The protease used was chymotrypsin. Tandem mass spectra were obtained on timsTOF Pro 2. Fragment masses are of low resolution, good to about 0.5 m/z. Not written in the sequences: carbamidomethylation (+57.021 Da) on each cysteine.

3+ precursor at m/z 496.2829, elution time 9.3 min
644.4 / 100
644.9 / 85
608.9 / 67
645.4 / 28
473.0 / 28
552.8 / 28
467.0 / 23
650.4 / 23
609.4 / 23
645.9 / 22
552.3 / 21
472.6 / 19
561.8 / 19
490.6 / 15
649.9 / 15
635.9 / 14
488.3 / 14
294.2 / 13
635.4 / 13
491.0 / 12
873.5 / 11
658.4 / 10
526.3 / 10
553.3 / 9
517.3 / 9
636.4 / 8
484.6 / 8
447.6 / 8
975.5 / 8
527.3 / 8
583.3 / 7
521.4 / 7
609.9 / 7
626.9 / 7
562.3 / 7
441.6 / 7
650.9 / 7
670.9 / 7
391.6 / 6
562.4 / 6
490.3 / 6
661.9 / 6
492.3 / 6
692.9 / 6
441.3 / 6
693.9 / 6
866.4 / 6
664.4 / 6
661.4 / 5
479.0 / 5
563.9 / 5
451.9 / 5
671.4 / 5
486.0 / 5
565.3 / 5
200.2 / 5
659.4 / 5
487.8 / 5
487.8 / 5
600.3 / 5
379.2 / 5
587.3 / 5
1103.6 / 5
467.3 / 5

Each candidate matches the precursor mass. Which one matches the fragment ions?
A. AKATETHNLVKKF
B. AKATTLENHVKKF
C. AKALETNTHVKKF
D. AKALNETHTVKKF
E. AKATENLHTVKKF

C = AKALETNTHVKKF.

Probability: 99%
Fragment matches:
  644.4 y11++
  608.9 y10++
  473.0 y12+++
  552.3 y9++
  490.6 precursor-H2O+++
  294.2 y2
  635.4 y11-H2O++
  873.5 y7
  658.4 y5
  521.4 y4
  661.4 b12++
  200.2 b2
  659.4 y5 isotope
  487.8 y8++
  1103.6 y9